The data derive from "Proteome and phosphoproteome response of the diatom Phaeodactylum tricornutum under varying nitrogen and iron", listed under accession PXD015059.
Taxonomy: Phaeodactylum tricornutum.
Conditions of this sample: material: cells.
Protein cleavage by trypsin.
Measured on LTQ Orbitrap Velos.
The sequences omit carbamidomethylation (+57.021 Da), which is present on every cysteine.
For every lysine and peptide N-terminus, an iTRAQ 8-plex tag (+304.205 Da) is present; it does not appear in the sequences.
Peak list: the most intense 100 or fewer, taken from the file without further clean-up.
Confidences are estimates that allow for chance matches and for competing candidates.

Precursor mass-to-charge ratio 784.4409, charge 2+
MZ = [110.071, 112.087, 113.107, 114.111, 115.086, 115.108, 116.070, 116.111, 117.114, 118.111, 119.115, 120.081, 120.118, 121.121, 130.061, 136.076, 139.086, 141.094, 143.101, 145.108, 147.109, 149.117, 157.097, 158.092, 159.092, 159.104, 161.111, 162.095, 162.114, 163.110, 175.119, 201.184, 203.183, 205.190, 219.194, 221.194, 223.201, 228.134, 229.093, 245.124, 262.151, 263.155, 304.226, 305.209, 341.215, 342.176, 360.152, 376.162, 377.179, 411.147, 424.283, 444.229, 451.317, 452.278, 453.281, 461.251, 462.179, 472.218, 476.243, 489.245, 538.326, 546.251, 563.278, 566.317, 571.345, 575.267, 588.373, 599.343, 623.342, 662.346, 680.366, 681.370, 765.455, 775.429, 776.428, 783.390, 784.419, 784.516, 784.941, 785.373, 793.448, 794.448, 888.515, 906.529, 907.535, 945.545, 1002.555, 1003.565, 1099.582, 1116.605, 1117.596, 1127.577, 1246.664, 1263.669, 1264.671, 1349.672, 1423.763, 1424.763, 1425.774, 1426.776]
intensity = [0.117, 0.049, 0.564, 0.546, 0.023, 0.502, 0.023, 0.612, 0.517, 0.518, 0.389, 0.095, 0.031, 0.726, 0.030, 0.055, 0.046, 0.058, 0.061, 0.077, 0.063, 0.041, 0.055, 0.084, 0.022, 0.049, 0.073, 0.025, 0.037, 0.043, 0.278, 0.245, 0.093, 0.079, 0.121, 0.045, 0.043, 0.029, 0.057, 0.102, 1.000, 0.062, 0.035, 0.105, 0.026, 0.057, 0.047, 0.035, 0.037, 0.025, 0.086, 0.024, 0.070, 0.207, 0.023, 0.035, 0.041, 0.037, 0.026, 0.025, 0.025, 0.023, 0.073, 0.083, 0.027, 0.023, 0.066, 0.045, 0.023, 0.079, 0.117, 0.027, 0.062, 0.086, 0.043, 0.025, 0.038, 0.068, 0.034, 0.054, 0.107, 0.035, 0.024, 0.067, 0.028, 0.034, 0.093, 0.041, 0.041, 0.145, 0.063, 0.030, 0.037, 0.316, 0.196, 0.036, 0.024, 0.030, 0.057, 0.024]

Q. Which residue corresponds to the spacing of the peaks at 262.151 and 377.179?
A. Taking the difference yields 115.028, in agreement with aspartate (D), residue mass 115.027.

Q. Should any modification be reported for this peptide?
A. No, nothing to report.

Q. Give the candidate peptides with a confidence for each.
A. FNGGIIVSVDSR
Conf.: 99%

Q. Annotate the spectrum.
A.
* 112.087 = R-NH3 immonium
* 113.107 = tag reporter
* 114.111 = tag reporter
* 115.108 = tag reporter
* 116.111 = tag reporter
* 117.114 = tag reporter
* 118.111 = tag reporter
* 119.115 = tag reporter
* 120.118 = tag reporter
* 121.121 = tag reporter
* 158.092 = y1-NH3
* 175.119 = y1
* 228.134 = internal GGI
* 229.093 = internal NGG
* 245.124 = y2-NH3
* 262.151 = y2
* 263.155 = y2 13C
* 341.215 = internal GGII
* 342.176 = internal NGGI
* 360.152 = y3-NH3
* 377.179 = y3
* 424.283 = a1
* 452.278 = b1
* 453.281 = b1 13C
* 476.243 = y4
* 538.326 = a2
* 546.251 = y5-NH3
* 563.278 = y5
* 566.317 = b2
* 623.342 = b3
* 662.346 = y6
* 680.366 = b4
* 681.370 = b4 13C
* 765.455 = a5
* 775.429 = y7
* 776.428 = y7 13C
* 793.448 = b5
* 794.448 = b5 13C
* 888.515 = y8
* 906.529 = b6
* 907.535 = b6 13C
* 945.545 = y9
* 1002.555 = y10
* 1003.565 = y10 13C
* 1099.582 = y11-NH3
* 1116.605 = y11

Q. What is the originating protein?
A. proteasome endopeptidase complex (PTTT1_LOCUS38159, A0A8J9X507), residues 35 to 46.

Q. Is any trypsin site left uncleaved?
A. The peptide contains none.

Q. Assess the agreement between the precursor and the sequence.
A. The calculated m/z is 784.4409, so the error is 0.0 ppm.